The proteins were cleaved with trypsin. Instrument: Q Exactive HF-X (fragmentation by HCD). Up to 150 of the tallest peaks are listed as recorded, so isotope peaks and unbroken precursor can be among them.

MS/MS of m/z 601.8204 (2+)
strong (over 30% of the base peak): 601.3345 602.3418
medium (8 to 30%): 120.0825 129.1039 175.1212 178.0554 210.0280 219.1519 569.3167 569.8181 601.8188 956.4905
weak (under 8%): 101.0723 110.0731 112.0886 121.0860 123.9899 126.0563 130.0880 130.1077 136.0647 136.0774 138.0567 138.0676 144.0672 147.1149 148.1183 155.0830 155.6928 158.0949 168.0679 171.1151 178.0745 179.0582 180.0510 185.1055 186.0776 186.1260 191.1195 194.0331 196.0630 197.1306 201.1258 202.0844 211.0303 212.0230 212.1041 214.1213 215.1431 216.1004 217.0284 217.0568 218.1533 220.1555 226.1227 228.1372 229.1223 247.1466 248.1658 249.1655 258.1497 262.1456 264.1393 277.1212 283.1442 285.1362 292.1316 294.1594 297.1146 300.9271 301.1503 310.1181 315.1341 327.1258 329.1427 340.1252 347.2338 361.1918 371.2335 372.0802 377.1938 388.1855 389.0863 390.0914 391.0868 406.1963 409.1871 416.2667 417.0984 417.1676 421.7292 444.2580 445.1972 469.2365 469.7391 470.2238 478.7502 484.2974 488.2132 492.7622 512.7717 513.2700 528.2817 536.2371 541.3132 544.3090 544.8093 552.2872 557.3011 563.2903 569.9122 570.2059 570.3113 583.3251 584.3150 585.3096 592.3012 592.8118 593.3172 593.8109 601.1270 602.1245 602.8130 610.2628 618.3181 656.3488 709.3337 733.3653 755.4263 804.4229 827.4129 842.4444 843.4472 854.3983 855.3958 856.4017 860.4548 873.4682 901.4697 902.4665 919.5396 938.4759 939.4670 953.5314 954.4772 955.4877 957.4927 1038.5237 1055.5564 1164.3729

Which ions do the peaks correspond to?
- y1, 147.1149
- y2, 248.1658
- y3, 347.2338
- y4, 484.2974
- y5, 541.3132
- y6, 656.3488
- y7, 755.4263
- y8, 842.4444
- y8++, 421.7292
- y9, 956.4905
- y9++, 478.7502
- y10, 1055.5564
- y10++, 528.2817
- b2, 247.1466
- b3, 361.1918
- b8, 856.4017
- b9, 955.4877
- y1-H2O, 129.1039
- y1-NH3, 130.0880
- y9-H2O, 938.4759
- y9-NH3, 939.4670
- y9-H2O++, 469.7391
- b9-H2O++, 469.2365
- b10-H2O, 1038.5237
- a2, 219.1519
- prec-H2O++, 592.8118
- prec++, 601.8188
- int(GHV), 294.1594
- int(N[Deamidated]GH), 310.1181
- int(VN[Deamidated]GH), 409.1871
- imm H, 110.0731
- imm F, 120.0825
- imm F M+1, 121.0860
- y1-H2O M+1, 130.1077
- y1 M+1, 148.1183
- a2 M+1, 220.1555
- prec-H2O++ M+1, 593.3172
- y8 M+1, 843.4472
- y9 M+1, 957.4927

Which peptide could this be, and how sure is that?
FVNSVN[Deamidated]GHVTK, probability 0.99

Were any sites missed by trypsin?
Missed sites: 0.

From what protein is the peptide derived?
GTP diphosphokinase (KII88_00940, A0AB35FWK3, Leuconostoc gelidum), residues 696 to 706 (other genes whose proteins hold it: 2).

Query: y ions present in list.
y1, y2, y3, y4, y5, y6, y7, y8, y9 and y10.

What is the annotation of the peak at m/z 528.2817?
The peak at m/z 528.2817 is assigned to y10++, which represents the last 10 residues (VNSVNGHVTK), charge 2+.